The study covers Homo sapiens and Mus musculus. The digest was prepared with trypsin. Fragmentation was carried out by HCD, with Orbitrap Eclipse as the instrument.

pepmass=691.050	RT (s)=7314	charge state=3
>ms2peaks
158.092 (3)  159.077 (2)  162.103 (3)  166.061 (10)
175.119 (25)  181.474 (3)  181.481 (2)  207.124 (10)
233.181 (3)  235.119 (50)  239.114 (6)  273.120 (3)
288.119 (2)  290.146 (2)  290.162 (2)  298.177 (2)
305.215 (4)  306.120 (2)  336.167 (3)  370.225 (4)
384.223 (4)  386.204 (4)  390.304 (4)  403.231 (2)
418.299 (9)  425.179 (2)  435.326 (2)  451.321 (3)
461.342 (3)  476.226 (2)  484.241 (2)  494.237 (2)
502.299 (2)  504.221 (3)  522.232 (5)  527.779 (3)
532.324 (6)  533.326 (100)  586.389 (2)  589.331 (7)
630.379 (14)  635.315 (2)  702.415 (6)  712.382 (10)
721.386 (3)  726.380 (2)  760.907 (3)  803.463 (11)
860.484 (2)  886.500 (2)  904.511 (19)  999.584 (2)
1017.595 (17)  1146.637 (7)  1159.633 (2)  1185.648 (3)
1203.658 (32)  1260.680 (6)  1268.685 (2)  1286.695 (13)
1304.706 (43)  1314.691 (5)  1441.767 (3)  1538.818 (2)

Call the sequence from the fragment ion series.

Neutral precursor mass: 2070.128 Da, from m/z 691.050 at charge 3+.

y ions read from the C-terminal end; the starting point is water plus a proton (19.018):
y1 175.119: +156.101 = R
y2 290.146: +115.027 = D
y3 403.231: +113.085 = L/I
y4 502.299: +99.068 = V
y5 589.331: +87.032 = S
y6 702.415: +113.084 = L/I
y7 803.463: +101.048 = T
y8 904.511: +101.048 = T
y9 1017.595: +113.084 = L/I
y10 1146.637: +129.042 = E
y11 1203.658: +57.021 = G
y12 1304.706: +101.048 = T
y13 1441.767: +137.061 = H
y14 1538.818: +97.051 = P
From the last y ion to the whole peptide (MH+): 532.32 = possibly D + L/I, or E + V, or M + P, after taking off the terminal +304.21

b series | from N-terminus | start H+ (1.007):
b1 418.299: +417.292 = L/I with the terminal +304.21
b2 533.326: +115.027 = D
b3 630.379: +97.053 = P
b? 1268.685: +638.306 = a gap, not read here

The match is [TMTpro]-LDPHTGELTTLSVLDR (calculated mass 2070.128 Da). These steps cannot tell L from I.

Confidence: very strong, 99%
Peaks accounted for: 175.119 -> y1 +R, 290.146 -> y2 +D, 403.231 -> y3 +L, 502.299 -> y4 +V, 589.331 -> y5 +S, 702.415 -> y6 +L, 803.463 -> y7 +T, 904.511 -> y8 +T, 1017.595 -> y9 +L, 1146.637 -> y10 +E, 1203.658 -> y11 +G, 1304.706 -> y12 +T, 1441.767 -> y13 +H, 721.386 -> y13^2, 1538.818 -> y14 +P, 418.299 -> b1 +[TMTpro]-L, 533.326 -> b2 +D, 630.379 -> b3 +P, 384.223 -> b4^2 +H, 527.779 -> b7^2 +TGE, 1268.685 -> b9 +LT, 158.092 -> y1-17, 273.120 -> y2-17, 386.204 -> y3-17, 886.500 -> y8-18, 999.584 -> y9-18, 1185.648 -> y11-18, 1286.695 -> y12-18, 712.382 -> y13-18^2, 760.907 -> y14-18^2, 390.304 -> a1, 159.077 -> internal-TG, 207.124 -> internal-PH-28, 235.119 -> internal-PH, 239.114 -> internal-HT, 288.119 -> internal-TGE, 336.167 -> internal-PHT, 425.179 -> internal-HTGE, 522.232 -> internal-PHTGE, 635.315 -> internal-PHTGEL, 305.215 -> cleaved tag